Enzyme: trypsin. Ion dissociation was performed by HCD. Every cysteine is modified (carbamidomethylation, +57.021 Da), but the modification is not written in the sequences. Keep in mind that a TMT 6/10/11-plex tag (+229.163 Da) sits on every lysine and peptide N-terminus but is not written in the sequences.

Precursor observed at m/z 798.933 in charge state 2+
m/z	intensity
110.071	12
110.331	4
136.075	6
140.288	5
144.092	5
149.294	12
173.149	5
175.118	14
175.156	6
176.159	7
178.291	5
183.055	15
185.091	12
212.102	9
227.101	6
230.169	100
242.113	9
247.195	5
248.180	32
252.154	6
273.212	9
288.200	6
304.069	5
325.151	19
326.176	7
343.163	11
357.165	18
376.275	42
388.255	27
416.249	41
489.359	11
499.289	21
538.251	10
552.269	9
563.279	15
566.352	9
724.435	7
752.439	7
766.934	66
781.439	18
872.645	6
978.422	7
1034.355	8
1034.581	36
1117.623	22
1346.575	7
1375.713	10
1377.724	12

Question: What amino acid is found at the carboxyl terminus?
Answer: Lysine (K).

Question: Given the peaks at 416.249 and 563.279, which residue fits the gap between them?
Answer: Taking the difference yields 147.030, in agreement with methionine (M) with oxidation, residue mass 147.035.

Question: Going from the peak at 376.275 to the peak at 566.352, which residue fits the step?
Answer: Observed 190.077, residue mass 190.074, matched to tryptophan (W) with oxidation to kynurenine.

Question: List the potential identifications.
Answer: WM[Oxidation]PGVSQW[Trp->Kynurenin]K (90%)

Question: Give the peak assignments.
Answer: y1 (376.275), y2 (566.352), y4 (781.439), y7 (1034.581), b1 (416.249), b2 (563.279), y8-64 (1117.623), b2-64 (499.289), a1 (388.255), parent-64^2 (766.934), cleaved tag (230.169)

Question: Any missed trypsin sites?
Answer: No.

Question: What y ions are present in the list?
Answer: y1, y2, y4 and y7.

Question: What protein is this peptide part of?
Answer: RNA cytosine C(5)-methyltransferase NSUN2 (Nsun2, Q1HFZ0, Mus musculus), residues 357 to 365.

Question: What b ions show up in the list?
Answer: b1 and b2.